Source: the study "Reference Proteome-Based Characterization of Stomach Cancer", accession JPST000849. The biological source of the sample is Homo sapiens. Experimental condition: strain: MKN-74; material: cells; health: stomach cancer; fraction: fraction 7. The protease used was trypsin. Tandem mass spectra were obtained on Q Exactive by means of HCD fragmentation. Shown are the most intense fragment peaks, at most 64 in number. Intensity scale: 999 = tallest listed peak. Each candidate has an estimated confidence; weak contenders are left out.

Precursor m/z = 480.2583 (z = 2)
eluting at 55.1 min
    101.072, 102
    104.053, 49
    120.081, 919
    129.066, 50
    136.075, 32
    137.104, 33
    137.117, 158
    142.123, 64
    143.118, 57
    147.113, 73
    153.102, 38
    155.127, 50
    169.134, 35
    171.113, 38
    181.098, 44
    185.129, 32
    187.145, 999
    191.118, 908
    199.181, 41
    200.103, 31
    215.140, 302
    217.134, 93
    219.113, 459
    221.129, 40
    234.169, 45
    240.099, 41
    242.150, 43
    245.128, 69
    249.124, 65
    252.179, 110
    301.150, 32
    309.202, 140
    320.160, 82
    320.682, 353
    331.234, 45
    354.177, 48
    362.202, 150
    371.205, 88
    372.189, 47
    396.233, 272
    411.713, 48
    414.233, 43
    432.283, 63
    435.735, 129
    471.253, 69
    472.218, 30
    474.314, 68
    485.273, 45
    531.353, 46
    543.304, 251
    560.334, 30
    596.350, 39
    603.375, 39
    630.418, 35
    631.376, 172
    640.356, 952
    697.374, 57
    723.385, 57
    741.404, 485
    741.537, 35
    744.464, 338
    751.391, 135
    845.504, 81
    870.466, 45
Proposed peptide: AFTPFSGPK[Label:13C(6)15N(2)] (0.99)
Modifications: a heavy SILAC label on K9
Precursor error: +1.7 ppm
Source protein: Xaa-Pro dipeptidase (PEPD, P12955)
Residues: 485-493
Species: Homo sapiens
Assigned peaks:
120.081	F immonium
137.117	y1-H2O
155.127	y1
191.118	a2
217.134	int(PF-CO)
219.113	b2
221.129	int(FT-CO)
234.169	y2-H2O
245.128	int(PF)
249.124	int(FT)
252.179	y2
309.202	y3
320.160	b3
320.682	y6++
362.202	y7-H2O++
371.205	y7++
396.233	y4
435.735	y8-H2O++
471.253	p-H2O++
543.304	y5
640.356	y6
723.385	y7-H2O
741.404	y7
870.466	y8-H2O